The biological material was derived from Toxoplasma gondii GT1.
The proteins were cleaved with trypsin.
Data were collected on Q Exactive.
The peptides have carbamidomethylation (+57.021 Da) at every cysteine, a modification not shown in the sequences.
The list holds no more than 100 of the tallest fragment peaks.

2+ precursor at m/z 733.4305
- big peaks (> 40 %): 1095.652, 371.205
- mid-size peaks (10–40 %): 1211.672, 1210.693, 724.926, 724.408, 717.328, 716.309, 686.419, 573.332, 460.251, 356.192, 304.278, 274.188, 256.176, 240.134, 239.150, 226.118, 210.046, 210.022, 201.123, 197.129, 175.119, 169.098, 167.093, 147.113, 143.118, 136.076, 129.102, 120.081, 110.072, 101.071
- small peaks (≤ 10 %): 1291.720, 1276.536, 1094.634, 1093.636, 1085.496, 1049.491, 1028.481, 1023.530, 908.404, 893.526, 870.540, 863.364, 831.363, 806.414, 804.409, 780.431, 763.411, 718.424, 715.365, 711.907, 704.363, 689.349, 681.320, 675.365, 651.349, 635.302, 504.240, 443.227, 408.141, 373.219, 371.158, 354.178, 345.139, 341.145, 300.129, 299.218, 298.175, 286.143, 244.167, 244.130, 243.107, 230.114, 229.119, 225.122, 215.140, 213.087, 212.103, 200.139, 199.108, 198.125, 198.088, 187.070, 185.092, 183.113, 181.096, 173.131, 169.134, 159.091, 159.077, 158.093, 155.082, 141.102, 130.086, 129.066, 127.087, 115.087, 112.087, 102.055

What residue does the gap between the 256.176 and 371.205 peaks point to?
Spacing 115.029 -> aspartate (D), residue mass 115.027.

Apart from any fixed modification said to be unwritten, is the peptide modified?
No, none.

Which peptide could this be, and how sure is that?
{"VRDPQALILSPTR": "confident, 99%"}

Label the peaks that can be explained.
immonium Q at 101.071, immonium R-NH3 at 112.087, y1-NH3 at 158.093, y1 at 175.119, b2-NH3 at 239.150, b2 at 256.176, LSP internal at 298.175, DPQ internal at 341.145, b3-NH3 at 354.178, y3-NH3 at 356.192, b3 at 371.205, y3 at 373.219, y4-NH3 at 443.227, y4 at 460.251, y5 at 573.332, y6 at 686.419, b7-NH3 at 763.411, b7 at 780.431, y8 at 870.540, b8 at 893.526, b10 at 1093.636, b10 isotope at 1094.634, y10 at 1095.652, y11 at 1210.693